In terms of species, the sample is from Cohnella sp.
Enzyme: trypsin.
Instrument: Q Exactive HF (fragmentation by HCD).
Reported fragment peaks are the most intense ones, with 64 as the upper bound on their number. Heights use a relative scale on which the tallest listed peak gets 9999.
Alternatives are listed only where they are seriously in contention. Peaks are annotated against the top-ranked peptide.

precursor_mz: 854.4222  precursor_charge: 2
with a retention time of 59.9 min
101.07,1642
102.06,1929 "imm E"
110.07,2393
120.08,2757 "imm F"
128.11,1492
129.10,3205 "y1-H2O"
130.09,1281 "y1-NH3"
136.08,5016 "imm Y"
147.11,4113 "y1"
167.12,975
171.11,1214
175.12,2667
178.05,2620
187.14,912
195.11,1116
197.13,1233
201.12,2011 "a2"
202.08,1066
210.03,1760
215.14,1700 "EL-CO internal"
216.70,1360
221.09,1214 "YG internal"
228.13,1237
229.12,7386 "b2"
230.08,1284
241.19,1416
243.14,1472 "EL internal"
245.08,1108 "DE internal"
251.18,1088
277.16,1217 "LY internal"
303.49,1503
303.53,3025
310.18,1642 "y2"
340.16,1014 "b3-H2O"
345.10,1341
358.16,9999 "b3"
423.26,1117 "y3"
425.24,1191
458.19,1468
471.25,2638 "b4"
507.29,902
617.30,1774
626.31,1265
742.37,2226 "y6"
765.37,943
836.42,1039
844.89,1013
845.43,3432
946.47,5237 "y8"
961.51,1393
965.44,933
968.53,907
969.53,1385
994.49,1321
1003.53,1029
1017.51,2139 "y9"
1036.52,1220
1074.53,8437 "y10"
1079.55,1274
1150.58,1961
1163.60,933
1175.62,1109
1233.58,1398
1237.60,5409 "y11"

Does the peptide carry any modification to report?
None to report.

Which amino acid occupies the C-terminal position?
Lysine, K.

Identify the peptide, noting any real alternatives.
LDELYGAGFGFDIYK, 99%

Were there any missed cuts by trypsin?
The peptide contains none.